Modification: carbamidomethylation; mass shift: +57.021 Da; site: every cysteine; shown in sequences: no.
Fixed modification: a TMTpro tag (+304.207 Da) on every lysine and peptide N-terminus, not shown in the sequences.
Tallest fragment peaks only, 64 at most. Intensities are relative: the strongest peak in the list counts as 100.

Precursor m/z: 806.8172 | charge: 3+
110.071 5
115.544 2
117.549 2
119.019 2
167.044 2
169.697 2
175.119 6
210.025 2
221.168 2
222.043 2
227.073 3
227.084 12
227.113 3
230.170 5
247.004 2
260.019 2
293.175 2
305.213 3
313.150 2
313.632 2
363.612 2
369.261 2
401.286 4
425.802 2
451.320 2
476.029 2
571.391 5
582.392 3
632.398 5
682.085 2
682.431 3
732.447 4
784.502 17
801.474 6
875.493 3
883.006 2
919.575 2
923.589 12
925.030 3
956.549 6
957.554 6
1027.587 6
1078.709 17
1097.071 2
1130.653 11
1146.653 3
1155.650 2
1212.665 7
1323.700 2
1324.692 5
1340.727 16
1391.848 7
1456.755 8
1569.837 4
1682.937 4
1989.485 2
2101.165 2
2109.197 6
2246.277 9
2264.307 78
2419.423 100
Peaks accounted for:
mz,ion
1078.71,b4
784.50,y7
1340.73,y13
1212.67,y12
1391.85,b7
1027.59,y10
175.12,y1
957.55,y9 M+1
956.55,y9
632.40,b6^2
571.39,y5
401.29,y3
305.21,cleaved tag
1323.70,y13-NH3
1155.65,y11
369.26,b1^2
425.80,b2^2
Rank 1: KLLDQGQAGDNVGILLR
Match probability: 0.99
PTMs: only the fixed ones
Formula: C94[13C]14H186N26[15N]4O31
Calculated monoisotopic mass: 2417.4251 Da
Neutral mass: 2417.430 Da
Order not shown by the fragments: L3-D4, G9-D10, N11-V12, G13-I14

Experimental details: Proteins were proteolysed with trypsin. Instrument | Orbitrap Exploris 480. The software merged each recognised isotope cluster into one peak at charge 1.